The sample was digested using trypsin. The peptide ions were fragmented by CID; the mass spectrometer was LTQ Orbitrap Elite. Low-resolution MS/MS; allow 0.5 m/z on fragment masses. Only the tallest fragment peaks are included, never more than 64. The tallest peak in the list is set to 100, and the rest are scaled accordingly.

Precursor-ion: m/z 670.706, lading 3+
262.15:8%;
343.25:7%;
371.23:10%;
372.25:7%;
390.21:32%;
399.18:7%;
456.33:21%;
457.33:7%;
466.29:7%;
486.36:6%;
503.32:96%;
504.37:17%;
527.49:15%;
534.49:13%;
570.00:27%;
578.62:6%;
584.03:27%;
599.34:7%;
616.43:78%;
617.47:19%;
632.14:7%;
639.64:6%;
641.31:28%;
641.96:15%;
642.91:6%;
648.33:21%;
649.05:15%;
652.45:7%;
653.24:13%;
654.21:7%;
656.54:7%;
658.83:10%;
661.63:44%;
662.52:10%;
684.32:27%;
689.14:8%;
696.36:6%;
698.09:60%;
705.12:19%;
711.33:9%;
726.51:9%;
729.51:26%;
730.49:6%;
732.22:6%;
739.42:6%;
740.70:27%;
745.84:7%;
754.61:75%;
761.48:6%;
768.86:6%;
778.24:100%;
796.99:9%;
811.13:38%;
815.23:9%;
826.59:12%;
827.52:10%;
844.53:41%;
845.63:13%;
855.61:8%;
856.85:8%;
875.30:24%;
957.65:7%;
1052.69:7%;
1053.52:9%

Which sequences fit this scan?
LKDVPWDQALDIILQSR - 99%

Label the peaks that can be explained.
y2 +SR 262.15
y3 +Q 390.21
y4 +L 503.32
y5 +I 616.43
y6 +I 729.51
y7 +D 844.53
y8 +L 957.65
y13²⁺ 778.24
b4 456.33
b6 +PW 739.42
b9 +DQA 1053.52
b9²⁺ 527.49
b10²⁺ +L 584.03
b11²⁺ +D 641.31
b12²⁺ +I 698.09
b13²⁺ +I 754.61
b14²⁺ +L 811.13
b15²⁺ +Q 875.30
y4-NH3 486.36
y5-NH3 599.34
y10-H2O²⁺ 570.00
b12-H2O²⁺ 689.14
b4 13C 457.33
y4 13C 504.37
y5 13C 617.47
y6 13C 730.49
y7 13C 845.63

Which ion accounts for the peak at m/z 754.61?
m/z 754.61 represents b13²⁺, namely the first 13 residues (LKDVPWDQALDII), charge 2+.

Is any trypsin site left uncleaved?
1, namely after K2.